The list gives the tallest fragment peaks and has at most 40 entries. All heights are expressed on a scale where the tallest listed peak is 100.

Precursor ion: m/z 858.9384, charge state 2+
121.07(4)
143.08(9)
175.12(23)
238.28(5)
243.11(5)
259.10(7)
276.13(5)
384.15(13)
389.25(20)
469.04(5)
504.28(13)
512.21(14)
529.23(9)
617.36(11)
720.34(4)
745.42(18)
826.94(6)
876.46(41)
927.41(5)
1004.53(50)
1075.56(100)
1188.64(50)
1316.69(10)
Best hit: AASGNQLAQMQLDTLR
Certainty: 0.99
Theoretical neutral mass: 1715.8625 Da | Error: -0.1 ppm | Matched intensity: 92% | Bonds covered: 11 of 15 | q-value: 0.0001 | Source protein: Uncharacterized protein YceH (yceH, O34833) | Protein positions: 191-206 | Species: Bacillus subtilis | Residues the ladder does not order: S3-N5, T14-L15
Peak labels: 175.12 is y_1; 389.25 is y_3; 504.28 is y_4; 617.36 is y_5; 745.42 is y_6; 876.46 is y_7; 1004.53 is y_8; 1075.56 is y_9; 1188.64 is y_10; 1316.69 is y_11; 143.08 is b_2; 529.23 is b_6; 384.15 is b_5-NH3; 512.21 is b_6-NH3; 243.11 is int(NQ); 259.10 is int(SGN)

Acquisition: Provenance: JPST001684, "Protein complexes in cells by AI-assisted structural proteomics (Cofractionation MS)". The sample was sourced from Bacillus subtilis subsp. subtilis str. 168. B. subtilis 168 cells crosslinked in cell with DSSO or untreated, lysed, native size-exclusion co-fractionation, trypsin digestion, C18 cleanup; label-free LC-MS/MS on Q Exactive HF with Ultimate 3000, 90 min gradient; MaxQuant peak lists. Sample conditions: strain: 168. The sample was digested using trypsin.